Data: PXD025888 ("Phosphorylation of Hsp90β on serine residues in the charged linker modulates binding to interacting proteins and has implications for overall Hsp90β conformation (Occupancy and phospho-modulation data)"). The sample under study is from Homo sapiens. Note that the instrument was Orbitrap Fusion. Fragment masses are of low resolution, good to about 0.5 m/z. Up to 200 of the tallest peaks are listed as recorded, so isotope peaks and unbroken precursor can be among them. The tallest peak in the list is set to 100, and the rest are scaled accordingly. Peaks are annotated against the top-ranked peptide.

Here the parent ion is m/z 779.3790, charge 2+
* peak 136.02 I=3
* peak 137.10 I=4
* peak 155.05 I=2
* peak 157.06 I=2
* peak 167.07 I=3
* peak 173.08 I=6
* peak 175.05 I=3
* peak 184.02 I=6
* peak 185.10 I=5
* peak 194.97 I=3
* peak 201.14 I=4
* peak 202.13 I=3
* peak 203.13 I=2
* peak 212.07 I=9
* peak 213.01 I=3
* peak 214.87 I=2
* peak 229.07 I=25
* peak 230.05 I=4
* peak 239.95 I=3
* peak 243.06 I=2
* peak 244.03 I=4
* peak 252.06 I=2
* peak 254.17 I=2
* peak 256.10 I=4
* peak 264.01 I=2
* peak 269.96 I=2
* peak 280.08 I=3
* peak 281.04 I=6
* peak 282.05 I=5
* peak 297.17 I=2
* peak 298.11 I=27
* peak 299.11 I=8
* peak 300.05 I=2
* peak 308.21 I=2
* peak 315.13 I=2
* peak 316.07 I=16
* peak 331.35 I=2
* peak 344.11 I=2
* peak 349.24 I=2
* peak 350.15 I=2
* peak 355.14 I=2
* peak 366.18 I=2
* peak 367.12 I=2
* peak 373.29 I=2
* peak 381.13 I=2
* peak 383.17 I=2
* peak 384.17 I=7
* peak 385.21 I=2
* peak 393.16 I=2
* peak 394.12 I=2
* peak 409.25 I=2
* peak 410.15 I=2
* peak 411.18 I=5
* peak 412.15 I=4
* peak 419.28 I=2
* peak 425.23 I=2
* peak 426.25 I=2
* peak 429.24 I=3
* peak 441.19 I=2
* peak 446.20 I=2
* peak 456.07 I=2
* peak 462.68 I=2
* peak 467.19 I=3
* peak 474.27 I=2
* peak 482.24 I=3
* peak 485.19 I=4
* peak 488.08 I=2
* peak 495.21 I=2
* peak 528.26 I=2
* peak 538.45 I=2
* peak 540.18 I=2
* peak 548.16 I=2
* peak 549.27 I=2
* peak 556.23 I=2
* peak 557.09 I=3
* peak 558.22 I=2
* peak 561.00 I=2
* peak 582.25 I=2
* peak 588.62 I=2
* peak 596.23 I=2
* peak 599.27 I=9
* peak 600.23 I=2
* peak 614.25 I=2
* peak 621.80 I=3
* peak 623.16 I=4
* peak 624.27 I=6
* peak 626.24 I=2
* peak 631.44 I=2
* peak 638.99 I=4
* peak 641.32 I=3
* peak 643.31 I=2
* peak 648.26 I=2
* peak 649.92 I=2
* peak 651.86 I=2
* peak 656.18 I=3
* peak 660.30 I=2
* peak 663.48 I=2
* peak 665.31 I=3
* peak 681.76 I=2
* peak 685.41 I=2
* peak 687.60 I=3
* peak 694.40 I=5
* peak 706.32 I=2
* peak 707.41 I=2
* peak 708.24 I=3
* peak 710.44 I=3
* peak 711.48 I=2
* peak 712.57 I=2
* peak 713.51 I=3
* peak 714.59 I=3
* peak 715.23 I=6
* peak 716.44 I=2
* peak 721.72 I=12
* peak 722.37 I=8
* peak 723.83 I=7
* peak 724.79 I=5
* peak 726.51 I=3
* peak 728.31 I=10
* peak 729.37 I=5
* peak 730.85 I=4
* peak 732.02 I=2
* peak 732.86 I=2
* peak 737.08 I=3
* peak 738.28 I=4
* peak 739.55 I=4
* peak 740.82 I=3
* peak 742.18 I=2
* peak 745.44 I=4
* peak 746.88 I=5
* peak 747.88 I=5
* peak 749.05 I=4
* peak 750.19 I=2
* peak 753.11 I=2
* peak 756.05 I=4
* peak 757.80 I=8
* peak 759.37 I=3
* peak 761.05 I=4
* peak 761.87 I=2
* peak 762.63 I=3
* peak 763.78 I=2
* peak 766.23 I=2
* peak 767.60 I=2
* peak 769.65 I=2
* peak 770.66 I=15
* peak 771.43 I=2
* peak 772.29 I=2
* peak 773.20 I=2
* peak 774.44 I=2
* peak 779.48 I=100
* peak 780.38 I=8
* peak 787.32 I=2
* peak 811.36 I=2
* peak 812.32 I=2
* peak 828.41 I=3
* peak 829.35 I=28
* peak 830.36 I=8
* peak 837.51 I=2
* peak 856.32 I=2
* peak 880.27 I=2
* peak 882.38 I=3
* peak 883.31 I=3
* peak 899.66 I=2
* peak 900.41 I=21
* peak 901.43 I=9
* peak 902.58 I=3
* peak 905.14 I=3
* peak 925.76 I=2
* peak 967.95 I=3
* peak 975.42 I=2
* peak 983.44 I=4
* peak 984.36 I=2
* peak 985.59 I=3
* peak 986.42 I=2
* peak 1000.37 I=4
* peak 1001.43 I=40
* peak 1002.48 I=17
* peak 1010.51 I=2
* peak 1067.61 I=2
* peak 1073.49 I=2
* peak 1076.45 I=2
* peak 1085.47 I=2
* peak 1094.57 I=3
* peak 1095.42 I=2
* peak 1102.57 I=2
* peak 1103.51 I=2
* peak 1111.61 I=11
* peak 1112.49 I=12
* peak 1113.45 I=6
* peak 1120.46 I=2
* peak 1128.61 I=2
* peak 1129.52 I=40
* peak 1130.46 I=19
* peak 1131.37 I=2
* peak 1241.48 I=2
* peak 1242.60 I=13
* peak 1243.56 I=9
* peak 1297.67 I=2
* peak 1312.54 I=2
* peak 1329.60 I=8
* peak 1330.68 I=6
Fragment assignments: y9 (1001.43), y10 (1129.52), y7 (829.35), b3-H2O (298.11), b2 (229.07), y8 (900.41), y10+i (1130.46), y9+i (1002.48), b3 (316.07), precursor-H2O²⁺ (770.66), y11 (1242.60), y10-NH3 (1112.49), y6 (728.31), y8+i (901.43), y11+i (1243.56), y5 (599.27), b2-NH3 (212.07), y12 (1329.60), y13²⁺ (722.37), y3 (384.17), y12+i (1330.68), y10-NH3+i (1113.45), b4-H2O (411.18), y1 (185.10), y2 (256.10), a2 (201.14), y9-H2O (983.44), y4 (485.19), y8-H2O (882.38), b4 (429.24), y1-H2O (167.07), y4-H2O (467.19), b6-NH3 (641.32), y7-H2O (811.36), y3-H2O (366.18), y3+i (385.21), y9-H2O+i (984.36), b5-NH3 (540.18), y5+i (600.23), y5-NH3 (582.25), b10 (1073.49)
Interpretation: NNSLQTATENTQAR(+10) (0.99)
Chemical formula: C54[13C]6H102N18[15N]4O26
Monoisotopic mass: 1556.7418 Da
Precursor error: +1.0 ppm
Share of listed intensity explained: 43%
Bond coverage: 13 of 13
From protein: FK506-binding protein 15 (FKBP15, Q5T1M5)
Position in protein: 617-630
Taxon: Homo sapiens
Observed mass: 1556.743 Da